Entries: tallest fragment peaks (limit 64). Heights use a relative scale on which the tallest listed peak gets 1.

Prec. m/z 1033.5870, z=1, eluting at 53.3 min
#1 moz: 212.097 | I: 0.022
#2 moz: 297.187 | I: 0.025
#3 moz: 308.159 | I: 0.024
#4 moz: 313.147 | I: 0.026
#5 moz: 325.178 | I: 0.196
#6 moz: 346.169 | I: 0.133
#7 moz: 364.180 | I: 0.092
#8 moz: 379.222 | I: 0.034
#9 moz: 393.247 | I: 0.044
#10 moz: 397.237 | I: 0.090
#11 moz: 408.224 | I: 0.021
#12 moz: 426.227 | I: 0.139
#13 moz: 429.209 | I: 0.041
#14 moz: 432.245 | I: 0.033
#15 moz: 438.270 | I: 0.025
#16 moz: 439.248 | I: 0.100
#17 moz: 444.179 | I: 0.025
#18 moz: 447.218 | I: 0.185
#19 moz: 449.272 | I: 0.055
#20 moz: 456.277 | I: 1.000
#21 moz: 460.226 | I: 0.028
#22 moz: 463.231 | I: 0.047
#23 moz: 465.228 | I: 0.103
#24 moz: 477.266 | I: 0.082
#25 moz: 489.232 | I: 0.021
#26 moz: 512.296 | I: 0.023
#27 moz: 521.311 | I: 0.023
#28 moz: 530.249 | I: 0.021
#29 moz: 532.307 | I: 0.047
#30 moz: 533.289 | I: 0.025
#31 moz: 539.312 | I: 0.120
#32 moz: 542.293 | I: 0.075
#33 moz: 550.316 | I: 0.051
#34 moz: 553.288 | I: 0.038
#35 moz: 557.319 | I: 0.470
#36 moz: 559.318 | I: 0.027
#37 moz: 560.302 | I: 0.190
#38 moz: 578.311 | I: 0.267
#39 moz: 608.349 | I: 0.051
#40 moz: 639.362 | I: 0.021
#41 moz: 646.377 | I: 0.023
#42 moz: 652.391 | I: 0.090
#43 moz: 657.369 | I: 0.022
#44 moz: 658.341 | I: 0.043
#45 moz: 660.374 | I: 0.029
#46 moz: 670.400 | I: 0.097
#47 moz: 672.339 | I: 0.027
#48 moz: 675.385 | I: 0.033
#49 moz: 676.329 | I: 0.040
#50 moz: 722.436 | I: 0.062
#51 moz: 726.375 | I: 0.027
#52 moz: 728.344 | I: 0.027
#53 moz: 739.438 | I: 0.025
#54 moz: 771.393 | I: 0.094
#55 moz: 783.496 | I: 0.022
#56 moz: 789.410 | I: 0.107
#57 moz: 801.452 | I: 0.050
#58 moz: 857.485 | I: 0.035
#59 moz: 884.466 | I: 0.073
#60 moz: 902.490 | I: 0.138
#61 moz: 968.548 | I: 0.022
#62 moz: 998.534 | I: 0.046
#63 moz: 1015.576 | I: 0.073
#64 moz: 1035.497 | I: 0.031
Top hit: YSIITPNIL
How sure: 99%
Formula: C49H80N10O14
Calculated monoisotopic mass: 1032.5855 Da
Mass error: -5.6 ppm
Bond coverage: 7 of 8
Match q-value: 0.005
Species: Homo sapiens
Order not fixed by the main ion series: Y1-S2
Annotation:
y4 456.277
y5 557.319
b5 578.311
internal PNI 325.178
b5-H2O 560.302
internal ITPN 426.227
b8 902.490
y5-H2O 539.312
b7 789.410
y4-NH3 439.248
y6 670.400
b7-H2O 771.393
b3 364.180
y6-H2O 652.391
b4 477.266
p-H2O 1015.576
b8-H2O 884.466
a4 449.272
a5 550.316
b6 675.385
internal TPN 313.147
y4-H2O 438.270
b6-H2O 657.369
internal PN 212.097
y7 783.496

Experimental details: Taxonomy: Homo sapiens. The sample: material: pleural effusion cells; clinical group: epithelioid malignant pleural mesothelioma; extract: HLA class I peptides (W6/32 immunoprecipitation). The peptides under study were measured in the absence of a protease digestion step. Spectrometer: Bruker Daltonics timsTOF series.